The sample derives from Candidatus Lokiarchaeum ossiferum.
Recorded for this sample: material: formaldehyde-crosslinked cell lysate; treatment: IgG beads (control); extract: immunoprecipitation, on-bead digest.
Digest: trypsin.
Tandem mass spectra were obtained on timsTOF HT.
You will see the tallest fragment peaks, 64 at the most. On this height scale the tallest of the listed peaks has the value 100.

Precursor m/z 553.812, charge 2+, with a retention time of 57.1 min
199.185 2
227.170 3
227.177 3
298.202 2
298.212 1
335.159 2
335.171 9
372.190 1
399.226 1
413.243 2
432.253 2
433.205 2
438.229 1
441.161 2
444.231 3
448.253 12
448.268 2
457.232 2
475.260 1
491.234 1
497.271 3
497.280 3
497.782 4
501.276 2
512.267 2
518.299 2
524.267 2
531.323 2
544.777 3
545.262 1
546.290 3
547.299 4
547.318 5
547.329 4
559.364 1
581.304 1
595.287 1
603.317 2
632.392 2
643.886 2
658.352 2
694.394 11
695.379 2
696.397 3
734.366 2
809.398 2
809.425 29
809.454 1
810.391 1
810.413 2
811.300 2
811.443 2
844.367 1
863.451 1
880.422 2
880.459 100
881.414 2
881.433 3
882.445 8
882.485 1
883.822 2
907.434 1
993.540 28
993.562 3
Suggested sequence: LLADFVLGMK (confidence 0.99)
Elemental formula: C52H87N11O13S
Protein match: Myo-inositol-1-phosphate synthase GAPDH-like domain-containing protein (NEF87_000715, A0ABY6HLP1)
Position in protein: 385-394
Protein's organism: Candidatus Lokiarchaeum
Order not shown by the fragments: G8-K10
Annotation: 335.171: y3, 448.253: y4, 547.329: y5, 694.394: y6, 809.425: y7, 880.459: y8, 993.540: y9, 497.280: y9^2, 227.177: b2, 298.212: b3, 413.243: b4, 433.205: internal ADFV